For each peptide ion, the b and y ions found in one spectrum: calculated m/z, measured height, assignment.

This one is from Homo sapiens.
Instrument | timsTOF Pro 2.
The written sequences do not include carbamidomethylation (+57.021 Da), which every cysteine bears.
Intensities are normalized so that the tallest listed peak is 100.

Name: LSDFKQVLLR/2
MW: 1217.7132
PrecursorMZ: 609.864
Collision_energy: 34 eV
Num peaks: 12
288.203 33 y2
316.150 34 b3
401.287 6 y3
500.355 55 y4
591.314 28 b5
628.414 100 y5
719.372 17 b6
756.509 34 y6
818.441 28 b7
931.525 8 b8
1018.604 30 y8
1105.636 6 y9

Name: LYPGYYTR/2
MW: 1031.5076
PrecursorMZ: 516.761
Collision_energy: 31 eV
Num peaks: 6
276.167 43 y2
439.230 23 y3
602.293 49 y4
659.315 99 y5
756.367 100 y6
757.356 6 b6

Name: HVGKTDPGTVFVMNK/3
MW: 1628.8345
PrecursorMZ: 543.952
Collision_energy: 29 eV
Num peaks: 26
237.135 48 b2
262.153 48 b5^2
294.156 61 b3
319.666 60 b6^2
392.196 53 y3
396.704 43 b8^2
422.251 11 b4
447.227 62 b9^2
491.265 42 y4
496.762 49 b10^2
496.765 65 y9^2
570.296 35 b11^2
619.830 26 b12^2
638.326 84 b6
638.333 66 y5
697.361 100 y13^2
737.401 46 y6
792.400 38 b8
838.449 46 y7
893.448 12 b9
895.471 47 y8
992.516 37 b10
992.523 48 y9
1139.584 23 b11
1208.598 11 y11
1238.653 25 b12

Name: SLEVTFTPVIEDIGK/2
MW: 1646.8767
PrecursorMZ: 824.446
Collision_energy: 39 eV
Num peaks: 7
330.166 76 b3
429.234 100 b4
870.493 90 y8
971.541 85 y9
1118.609 66 y10
1219.657 17 y11
1318.725 54 y12